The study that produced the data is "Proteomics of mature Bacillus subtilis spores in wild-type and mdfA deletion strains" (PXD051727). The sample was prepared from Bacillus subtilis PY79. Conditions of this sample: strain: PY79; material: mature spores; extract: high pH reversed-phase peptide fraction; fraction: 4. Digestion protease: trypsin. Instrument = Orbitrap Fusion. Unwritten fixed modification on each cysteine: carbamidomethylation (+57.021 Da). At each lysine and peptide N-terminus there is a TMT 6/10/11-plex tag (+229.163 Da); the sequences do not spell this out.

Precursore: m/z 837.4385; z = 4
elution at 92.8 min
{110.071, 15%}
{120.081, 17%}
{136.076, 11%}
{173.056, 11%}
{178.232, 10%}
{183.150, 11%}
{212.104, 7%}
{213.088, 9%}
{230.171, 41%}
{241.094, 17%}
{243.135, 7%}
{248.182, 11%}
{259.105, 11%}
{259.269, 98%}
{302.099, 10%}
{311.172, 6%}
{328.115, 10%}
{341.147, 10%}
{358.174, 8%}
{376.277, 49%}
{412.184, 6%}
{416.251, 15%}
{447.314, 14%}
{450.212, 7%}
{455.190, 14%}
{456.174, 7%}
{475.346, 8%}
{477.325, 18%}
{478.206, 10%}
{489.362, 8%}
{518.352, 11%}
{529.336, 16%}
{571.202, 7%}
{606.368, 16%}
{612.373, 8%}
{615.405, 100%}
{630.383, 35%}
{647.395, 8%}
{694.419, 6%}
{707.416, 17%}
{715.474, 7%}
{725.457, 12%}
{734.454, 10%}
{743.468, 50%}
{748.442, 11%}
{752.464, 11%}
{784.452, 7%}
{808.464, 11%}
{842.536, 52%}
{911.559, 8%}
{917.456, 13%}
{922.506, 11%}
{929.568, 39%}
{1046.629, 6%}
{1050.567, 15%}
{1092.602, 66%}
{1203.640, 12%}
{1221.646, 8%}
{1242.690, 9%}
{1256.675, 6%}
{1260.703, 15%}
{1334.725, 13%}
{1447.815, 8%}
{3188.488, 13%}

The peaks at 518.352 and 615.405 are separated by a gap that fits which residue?
With a residue mass of 97.053, proline (P) matches the gap of 97.053.

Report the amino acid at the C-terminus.
Residue: lysine (K).

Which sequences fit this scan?
WITLVSPDDQDGTELLLEPNEHPAAK (fairly high, 90%)

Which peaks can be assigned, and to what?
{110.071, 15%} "immonium H"
{120.081, 17%} "?"
{136.076, 11%} "?"
{173.056, 11%} "internal-DG"
{178.232, 10%} "?"
{183.150, 11%} "?"
{212.104, 7%} "internal-PN"
{213.088, 9%} "internal-PD"
{230.171, 41%} "whole tag"
{241.094, 17%} "?"
{243.135, 7%} "internal-EL"
{248.182, 11%} "?"
{259.105, 11%} "?"
{259.269, 98%} "?"
{302.099, 10%} "?"
{311.172, 6%} "?"
{328.115, 10%} "internal-PDD"
{341.147, 10%} "internal-EPN"
{358.174, 8%} "?"
{376.277, 49%} "y(1)"
{412.184, 6%} "?"
{416.251, 15%} "b(1)"
{447.314, 14%} "y(2)"
{450.212, 7%} "?"
{455.190, 14%} "?"
{456.174, 7%} "internal-PDDQ"
{475.346, 8%} "?"
{477.325, 18%} "?"
{478.206, 10%} "internal-PNEH"
{489.362, 8%} "?"
{518.352, 11%} "y(3)"
{529.336, 16%} "b(2)"
{571.202, 7%} "internal-PDDQD"
{606.368, 16%} "?"
{612.373, 8%} "b(3)-H2O"
{615.405, 100%} "y(4)"
{630.383, 35%} "b(3)"
{647.395, 8%} "?"
{694.419, 6%} "?"
{707.416, 17%} "?"
{715.474, 7%} "a(4)"
{725.457, 12%} "b(4)-H2O"
{734.454, 10%} "?"
{743.468, 50%} "b(4)"
{748.442, 11%} "?"
{752.464, 11%} "y(5)"
{784.452, 7%} "?"
{808.464, 11%} "?"
{842.536, 52%} "b(5)"
{911.559, 8%} "b(6)-H2O"
{917.456, 13%} "?"
{922.506, 11%} "?"
{929.568, 39%} "b(6)"
{1046.629, 6%} "?"
{1050.567, 15%} "?"
{1092.602, 66%} "y(8)"
{1203.640, 12%} "y(9)-H2O"
{1221.646, 8%} "y(9)"
{1242.690, 9%} "?"
{1256.675, 6%} "b(9)"
{1260.703, 15%} "?"
{1334.725, 13%} "y(10)"
{1447.815, 8%} "y(11)"
{3188.488, 13%} "?"

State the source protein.
Uncharacterized protein YurT (yurT, O32161), residues 39 to 64.

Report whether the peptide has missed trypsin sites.
No, none.

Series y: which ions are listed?
y1, y2, y3, y4, y5, y8, y9, y10 and y11.

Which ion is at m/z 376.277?
m/z 376.277 is y(1): the last residue (K), charge 1+.